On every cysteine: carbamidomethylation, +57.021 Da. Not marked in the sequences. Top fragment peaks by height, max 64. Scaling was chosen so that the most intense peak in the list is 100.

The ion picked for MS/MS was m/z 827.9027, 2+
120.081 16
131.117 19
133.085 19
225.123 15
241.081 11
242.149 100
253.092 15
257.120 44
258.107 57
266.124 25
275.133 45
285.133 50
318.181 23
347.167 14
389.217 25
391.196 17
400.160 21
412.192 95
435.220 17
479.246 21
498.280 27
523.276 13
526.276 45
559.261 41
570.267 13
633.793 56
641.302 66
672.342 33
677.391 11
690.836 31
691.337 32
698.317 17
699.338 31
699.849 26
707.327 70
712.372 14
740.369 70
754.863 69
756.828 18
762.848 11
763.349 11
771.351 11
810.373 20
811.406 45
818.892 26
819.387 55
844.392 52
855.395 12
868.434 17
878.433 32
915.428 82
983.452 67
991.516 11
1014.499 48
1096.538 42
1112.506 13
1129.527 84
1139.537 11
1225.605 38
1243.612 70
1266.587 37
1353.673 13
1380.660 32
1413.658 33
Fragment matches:
| m/z | ion |
|---|---|
| 120.081 | F immonium |
| 225.123 | b2-NH3 |
| 242.149 | b2 |
| 253.092 | int HD |
| 258.107 | y2-NH3 |
| 266.124 | int HQ |
| 275.133 | y2 |
| 285.133 | int FH |
| 389.217 | b3 |
| 400.160 | int FHD |
| 412.192 | y3 |
| 498.280 | a4 |
| 526.276 | b4 |
| 559.261 | y4 |
| 633.793 | y11²⁺ |
| 641.302 | b5 |
| 672.342 | y5 |
| 690.836 | b12²⁺ |
| 691.337 | b12²⁺ M+1 |
| 698.317 | y12-H2O²⁺ |
| 707.327 | y12²⁺ |
| 712.372 | a6 |
| 740.369 | b6 |
| 754.863 | b13²⁺ |
| 762.848 | y13-NH3²⁺ |
| 763.349 | y13-NH3²⁺ M+1 |
| 771.351 | y13²⁺ |
| 811.406 | b7 |
| 818.892 | precursor-H2O²⁺ |
| 819.387 | precursor-NH3²⁺ |
| 844.392 | y7 |
| 868.434 | b8 |
| 915.428 | y8 |
| 983.452 | b9 |
| 1014.499 | y9 |
| 1096.538 | b10 |
| 1112.506 | y10-NH3 |
| 1129.527 | y10 |
| 1225.605 | b11-H2O |
| 1243.612 | b11 |
| 1266.587 | y11 |
| 1380.660 | b12 |
| 1413.658 | y12 |
Top candidate: LQFHDVAGDIFHQQ
Est. probability: 0.99
Next best: nothing close
Modifications: none
Molecular formula: C75H107N21O22
Error: +0.5 ppm
Matched intensity: 82%
Measured neutral mass: 1653.791 Da
Termini: one end was not made by the enzyme
Residues whose order the peaks leave open: none

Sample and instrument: Species of origin: Homo sapiens. Proteins were proteolysed with trypsin. Note that the data were acquired on Q Exactive with HCD fragmentation.